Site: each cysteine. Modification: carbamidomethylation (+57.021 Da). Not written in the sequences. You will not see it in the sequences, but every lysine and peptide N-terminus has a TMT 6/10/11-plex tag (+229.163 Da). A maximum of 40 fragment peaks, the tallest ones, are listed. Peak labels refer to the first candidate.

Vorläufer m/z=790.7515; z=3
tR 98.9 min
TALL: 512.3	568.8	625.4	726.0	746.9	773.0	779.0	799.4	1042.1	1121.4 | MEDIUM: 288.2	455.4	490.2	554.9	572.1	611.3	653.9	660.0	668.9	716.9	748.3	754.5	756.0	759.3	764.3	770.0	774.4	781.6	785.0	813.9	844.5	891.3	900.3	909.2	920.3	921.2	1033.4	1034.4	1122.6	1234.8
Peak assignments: y2 at 288.2, y4 at 490.2, y7 at 920.3, y8 at 1034.4, y9 at 1121.4, y15++ at 900.3, b3 at 572.1, b6 at 909.2, b6++ at 455.4, b7++ at 512.3, b8++ at 568.8, b9++ at 625.4, b10++ at 668.9, b11++ at 726.0, b12++ at 799.4, b16++ at 1042.1, b10-H2O++ at 660.0, b11-H2O++ at 716.9, b16-NH3++ or b16-H2O++ at 1033.4, p-H2O+++ at 785.0, y7 isotope at 921.2
Candidate: NLDLSHNLISNFPWSDLR [0.99]
Mods: only the fixed ones | Precursor mass error: -0.2 ppm | Matched intensity: 65% | Bonds covered: 10 of 17 | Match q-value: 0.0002 | Protein match: Immunoglobulin superfamily containing leucine-rich repeat protein 2 (Islr2, Q5RKR3) | Precursor neutral mass: 2369.233 Da | Residues whose order the peaks leave open: N1-D3, L4-H6, P13-W14, S15-D16, L17-R18

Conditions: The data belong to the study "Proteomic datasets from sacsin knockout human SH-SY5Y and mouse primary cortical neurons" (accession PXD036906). The sample material stems from Mus musculus. The peptides result from digestion with trypsin. Fragmentation method: CID. MS2 resolution: low (0.5 m/z tolerance).